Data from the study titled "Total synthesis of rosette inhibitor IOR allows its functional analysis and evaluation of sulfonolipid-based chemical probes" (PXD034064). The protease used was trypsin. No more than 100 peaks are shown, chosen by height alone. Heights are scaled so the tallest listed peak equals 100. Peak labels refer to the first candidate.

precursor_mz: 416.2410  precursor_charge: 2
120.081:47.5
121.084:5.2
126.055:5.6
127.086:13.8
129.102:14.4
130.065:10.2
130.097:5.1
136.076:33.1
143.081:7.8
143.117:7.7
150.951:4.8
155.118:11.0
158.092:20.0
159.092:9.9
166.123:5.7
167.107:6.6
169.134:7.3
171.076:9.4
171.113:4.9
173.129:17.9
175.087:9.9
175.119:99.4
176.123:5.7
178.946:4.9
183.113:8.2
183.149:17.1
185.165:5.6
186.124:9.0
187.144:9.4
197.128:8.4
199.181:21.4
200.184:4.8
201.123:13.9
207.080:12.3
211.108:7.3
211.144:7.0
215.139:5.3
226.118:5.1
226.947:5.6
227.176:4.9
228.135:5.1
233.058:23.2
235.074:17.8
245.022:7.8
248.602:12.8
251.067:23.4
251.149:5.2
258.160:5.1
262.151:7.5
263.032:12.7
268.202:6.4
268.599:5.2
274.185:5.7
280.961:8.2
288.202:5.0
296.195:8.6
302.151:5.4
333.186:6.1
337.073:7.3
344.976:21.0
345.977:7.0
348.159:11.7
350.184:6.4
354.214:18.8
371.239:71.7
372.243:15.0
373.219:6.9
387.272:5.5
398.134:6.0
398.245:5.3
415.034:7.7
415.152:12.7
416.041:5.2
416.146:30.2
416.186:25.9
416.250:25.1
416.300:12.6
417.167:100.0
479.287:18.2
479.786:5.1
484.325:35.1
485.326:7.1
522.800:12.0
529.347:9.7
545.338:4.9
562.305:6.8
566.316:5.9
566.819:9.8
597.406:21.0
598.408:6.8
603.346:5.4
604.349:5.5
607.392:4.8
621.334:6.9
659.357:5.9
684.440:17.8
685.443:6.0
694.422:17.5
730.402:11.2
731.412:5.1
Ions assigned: [(158.092, "y1-NH3"), (171.076, "b2-CH4SO"), (175.119, "y1"), (176.123, "y1 M+1"), (207.080, "a2"), (235.074, "b2"), (274.185, "y2"), (348.159, "b3"), (354.214, "y3-NH3"), (371.239, "y3"), (372.243, "y3 M+1"), (484.325, "y4"), (485.326, "y4 M+1"), (597.406, "y5"), (598.408, "y5 M+1"), (684.440, "y6"), (685.443, "y6 M+1")]
Peptide: M(+15.99)SLLPVR (prob. 99%)
Theoretical neutral mass: 830.4684 Da
Precursor error: -1.2 ppm
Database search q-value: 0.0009
Measured neutral mass: 830.467 Da
Order taken from the database: none